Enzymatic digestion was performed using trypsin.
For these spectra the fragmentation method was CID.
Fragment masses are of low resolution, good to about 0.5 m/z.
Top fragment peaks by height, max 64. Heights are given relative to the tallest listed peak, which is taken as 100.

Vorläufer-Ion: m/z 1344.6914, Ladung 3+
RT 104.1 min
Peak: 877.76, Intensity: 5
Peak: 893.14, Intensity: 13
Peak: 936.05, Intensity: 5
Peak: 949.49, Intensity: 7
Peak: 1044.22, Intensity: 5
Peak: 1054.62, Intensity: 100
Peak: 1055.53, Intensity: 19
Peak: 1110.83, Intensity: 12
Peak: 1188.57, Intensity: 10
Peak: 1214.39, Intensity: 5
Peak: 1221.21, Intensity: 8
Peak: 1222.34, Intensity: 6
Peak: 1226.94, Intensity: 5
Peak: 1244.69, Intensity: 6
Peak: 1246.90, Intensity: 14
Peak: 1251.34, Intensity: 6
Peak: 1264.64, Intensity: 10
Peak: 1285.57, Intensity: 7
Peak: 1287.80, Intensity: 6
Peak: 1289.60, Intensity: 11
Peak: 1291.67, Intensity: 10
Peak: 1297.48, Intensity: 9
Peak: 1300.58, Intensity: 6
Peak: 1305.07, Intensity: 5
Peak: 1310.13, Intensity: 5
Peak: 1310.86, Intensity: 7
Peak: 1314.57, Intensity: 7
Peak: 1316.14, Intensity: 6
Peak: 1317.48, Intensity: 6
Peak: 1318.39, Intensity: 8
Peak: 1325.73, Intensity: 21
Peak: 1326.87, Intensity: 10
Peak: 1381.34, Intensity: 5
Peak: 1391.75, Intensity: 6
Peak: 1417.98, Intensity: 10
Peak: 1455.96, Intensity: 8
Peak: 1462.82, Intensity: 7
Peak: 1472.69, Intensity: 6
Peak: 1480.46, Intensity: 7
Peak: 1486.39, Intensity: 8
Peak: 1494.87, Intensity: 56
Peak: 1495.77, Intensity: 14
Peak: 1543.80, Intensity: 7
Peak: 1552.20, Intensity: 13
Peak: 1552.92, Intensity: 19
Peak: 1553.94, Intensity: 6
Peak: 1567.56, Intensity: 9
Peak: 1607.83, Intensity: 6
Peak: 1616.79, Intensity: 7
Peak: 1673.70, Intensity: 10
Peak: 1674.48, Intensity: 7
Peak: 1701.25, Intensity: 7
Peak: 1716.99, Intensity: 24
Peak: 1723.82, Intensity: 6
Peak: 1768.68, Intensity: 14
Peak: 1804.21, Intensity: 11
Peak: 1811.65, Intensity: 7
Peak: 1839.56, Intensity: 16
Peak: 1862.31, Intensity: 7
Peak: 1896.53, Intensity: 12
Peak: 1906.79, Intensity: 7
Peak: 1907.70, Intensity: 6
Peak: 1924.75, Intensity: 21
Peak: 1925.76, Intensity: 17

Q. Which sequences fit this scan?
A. LQIAACSNQDPLQGTTGLIPLLGIDVWEHAYYLQYK
Est. probability: 99%

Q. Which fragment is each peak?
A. y14^2+ at 893.14; y15^2+ at 949.49; y17^2+ at 1054.62; y9 at 1214.39; y21^2+ at 1246.90; y34^3+ at 1264.64; y22^2+ at 1297.48; y23^2+ at 1325.73; y26^2+ at 1494.87; y27^2+ at 1552.20; y29^2+ at 1673.70; y30^2+ at 1716.99; y31^2+ at 1768.68; y32^2+ at 1804.21; y33^2+ at 1839.56; b19 at 1924.75; b19 13C at 1925.76

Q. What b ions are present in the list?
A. b19.